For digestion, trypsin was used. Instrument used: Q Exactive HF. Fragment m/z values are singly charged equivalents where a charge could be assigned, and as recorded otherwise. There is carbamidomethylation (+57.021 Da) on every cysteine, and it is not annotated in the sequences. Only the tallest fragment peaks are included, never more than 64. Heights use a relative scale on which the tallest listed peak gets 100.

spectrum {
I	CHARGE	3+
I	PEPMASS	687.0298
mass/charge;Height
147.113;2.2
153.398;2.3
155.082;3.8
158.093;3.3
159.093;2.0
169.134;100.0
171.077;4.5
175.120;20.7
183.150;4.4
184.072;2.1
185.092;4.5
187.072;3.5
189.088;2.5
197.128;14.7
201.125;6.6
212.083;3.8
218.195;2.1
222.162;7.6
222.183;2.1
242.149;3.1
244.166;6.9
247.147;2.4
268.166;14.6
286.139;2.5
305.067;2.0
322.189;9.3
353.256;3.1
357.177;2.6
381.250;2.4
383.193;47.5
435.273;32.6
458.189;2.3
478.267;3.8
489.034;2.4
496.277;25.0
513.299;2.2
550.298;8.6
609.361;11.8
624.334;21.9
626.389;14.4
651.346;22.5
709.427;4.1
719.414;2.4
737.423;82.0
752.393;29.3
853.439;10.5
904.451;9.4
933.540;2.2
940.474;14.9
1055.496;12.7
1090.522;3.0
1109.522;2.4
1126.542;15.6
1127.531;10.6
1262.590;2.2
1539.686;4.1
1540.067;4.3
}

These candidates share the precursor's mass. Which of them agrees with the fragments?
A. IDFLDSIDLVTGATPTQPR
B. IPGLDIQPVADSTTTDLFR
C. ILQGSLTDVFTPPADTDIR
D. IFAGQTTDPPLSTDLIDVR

Answer: B
Counting the matched b and y ions gives 1 for A, 16 for B, 1 for C and 1 for D.

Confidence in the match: 0.99
Fragment matches: int. PG (155.082) | y1-NH3 (158.093) | int. PV-CO (169.134) | int. ST-H2O (171.077) | y1 (175.120) | a2 (183.150) | int. AD (187.072) | int. ST (189.088) | int. PV (197.128) | int. IQ (242.149) | b3 (268.166) | int. GLD (286.139) | y2 (322.189) | a4 (353.256) | int. DIQ (357.177) | b4 (381.250) | int. PGLD (383.193) | y3 (435.273) | b5-H2O (478.267) | b5 (496.277) | y4 (550.298) | b6 (609.361) | int. PGLDIQ (624.334) | y5 (651.346) | a7 (709.427) | b7-H2O (719.414) | b7 (737.423) | y6 (752.393) | y7 (853.439) | b9 (933.540) | y8 (940.474) | y9 (1055.496) | y10-NH3 (1109.522) | y10 (1126.542)